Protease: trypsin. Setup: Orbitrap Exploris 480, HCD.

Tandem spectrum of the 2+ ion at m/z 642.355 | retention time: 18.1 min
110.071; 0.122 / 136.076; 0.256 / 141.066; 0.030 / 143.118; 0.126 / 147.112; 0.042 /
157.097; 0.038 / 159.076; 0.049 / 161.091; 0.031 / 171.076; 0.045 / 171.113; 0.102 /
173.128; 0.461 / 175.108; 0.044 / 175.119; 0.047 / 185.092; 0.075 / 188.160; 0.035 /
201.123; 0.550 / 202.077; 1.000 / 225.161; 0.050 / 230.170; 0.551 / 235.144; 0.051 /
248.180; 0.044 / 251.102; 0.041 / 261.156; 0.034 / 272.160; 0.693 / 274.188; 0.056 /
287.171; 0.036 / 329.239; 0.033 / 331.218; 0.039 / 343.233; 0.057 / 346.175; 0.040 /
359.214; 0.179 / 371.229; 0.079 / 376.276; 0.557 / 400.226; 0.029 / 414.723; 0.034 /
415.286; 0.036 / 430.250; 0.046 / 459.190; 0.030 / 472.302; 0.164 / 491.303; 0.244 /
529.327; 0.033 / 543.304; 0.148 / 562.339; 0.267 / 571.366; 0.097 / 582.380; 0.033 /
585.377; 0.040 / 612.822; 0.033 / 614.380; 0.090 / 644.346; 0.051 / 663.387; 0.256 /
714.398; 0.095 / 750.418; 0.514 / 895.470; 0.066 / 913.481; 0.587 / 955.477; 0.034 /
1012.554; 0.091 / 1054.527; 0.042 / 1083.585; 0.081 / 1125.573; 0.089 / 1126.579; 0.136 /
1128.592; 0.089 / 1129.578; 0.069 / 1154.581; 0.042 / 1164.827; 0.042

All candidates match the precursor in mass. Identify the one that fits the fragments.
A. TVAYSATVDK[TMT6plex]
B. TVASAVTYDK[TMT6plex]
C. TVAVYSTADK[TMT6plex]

Option C. Compare the matched b and y ions: 6 for A, 6 for B and 11 for C.

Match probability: 0.99
Marked peaks: imm(Y) (136.076) | int(VA-CO) (143.118) | int(VA) (171.113) | a2 (173.128) | b2 (201.123) | cleaved tag (230.170) | int(YS) (251.102) | b3 (272.160) | a4 (343.233) | b4 (371.229) | y1 (376.276) | y2 (491.303) | y3 (562.339) | y4 (663.387) | y5 (750.418) | y6-H2O (895.470) | y6 (913.481) | y7 (1012.554) | y8 (1083.585)